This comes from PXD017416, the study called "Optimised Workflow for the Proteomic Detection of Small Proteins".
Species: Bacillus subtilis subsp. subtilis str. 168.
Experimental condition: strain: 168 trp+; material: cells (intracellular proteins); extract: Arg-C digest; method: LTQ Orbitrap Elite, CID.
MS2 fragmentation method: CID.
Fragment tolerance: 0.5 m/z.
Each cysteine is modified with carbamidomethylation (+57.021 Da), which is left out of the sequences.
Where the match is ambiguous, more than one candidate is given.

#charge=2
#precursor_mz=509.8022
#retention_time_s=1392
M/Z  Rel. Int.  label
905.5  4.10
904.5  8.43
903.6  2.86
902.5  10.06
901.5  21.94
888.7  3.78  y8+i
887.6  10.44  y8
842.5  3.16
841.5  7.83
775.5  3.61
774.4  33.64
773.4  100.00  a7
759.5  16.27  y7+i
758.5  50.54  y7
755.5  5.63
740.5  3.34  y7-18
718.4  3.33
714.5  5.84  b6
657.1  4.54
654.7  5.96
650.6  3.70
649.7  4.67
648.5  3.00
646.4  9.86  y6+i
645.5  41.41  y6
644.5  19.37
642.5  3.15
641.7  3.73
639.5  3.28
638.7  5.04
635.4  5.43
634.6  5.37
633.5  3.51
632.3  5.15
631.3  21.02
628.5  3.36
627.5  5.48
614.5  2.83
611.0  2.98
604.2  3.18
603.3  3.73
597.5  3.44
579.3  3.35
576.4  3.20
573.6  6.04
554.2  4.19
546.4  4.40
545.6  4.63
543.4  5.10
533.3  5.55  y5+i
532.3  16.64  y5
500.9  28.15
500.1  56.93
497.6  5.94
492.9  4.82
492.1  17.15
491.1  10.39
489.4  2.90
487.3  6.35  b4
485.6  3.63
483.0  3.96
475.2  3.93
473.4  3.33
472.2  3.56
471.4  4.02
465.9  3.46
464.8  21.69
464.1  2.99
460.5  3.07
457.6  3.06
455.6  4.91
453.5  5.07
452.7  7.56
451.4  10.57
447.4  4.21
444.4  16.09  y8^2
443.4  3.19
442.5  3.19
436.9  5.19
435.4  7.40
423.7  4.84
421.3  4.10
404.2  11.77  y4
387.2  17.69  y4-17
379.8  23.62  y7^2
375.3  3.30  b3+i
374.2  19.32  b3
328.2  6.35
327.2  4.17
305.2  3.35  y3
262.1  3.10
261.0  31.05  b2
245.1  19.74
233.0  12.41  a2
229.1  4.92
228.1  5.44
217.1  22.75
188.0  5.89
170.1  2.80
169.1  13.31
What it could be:
- MEILKVSAK, 99%
Formula: C45H83N11O13S
Calculated monoisotopic mass: 1017.5893 Da
Intensity explained: 41%
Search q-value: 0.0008
Precursor neutral mass: 1017.590 Da
Stretches of unproven order: S7-K9